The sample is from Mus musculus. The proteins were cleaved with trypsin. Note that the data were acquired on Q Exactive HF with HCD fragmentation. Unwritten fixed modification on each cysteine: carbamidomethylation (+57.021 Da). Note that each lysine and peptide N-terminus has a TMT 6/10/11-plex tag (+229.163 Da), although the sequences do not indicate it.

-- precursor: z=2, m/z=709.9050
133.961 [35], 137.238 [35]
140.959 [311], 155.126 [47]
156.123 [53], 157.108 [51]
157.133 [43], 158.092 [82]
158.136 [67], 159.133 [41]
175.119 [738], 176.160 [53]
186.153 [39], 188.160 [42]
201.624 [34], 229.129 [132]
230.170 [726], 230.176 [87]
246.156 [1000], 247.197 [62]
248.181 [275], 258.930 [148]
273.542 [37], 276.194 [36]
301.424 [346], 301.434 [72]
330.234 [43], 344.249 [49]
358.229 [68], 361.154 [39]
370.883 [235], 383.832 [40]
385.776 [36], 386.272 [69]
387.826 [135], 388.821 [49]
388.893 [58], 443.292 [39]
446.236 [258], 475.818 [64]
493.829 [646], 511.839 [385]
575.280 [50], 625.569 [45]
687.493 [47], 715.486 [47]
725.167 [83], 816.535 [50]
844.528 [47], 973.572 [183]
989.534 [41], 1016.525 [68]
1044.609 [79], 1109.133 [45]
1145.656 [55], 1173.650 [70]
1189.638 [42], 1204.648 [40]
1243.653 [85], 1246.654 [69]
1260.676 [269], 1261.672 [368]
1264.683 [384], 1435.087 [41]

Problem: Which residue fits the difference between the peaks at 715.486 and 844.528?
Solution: Gap: 129.042 | Match: glutamate (E) | Residue mass: 129.043

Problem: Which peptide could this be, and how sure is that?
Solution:
* QKEEAEAR - 0.99

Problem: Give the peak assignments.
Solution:
ion	m/z
y1-H2O	157.108
y1-NH3	158.092
y1	175.119
y2-NH3	229.129
intact tag	230.170
y2	246.156
a1	330.234
b1	358.229
y4	446.236
y5	575.280
a2	687.493
b2	715.486
a3	816.535
b3	844.528
b4	973.572
b5	1044.609
a6	1145.656
b6	1173.650

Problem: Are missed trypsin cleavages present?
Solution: 1, on the C-terminal side of K2.

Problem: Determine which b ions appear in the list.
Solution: b1, b2, b3, b4, b5 and b6.

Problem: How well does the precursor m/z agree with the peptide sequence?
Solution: Calc. m/z 709.9038, error +1.7 ppm.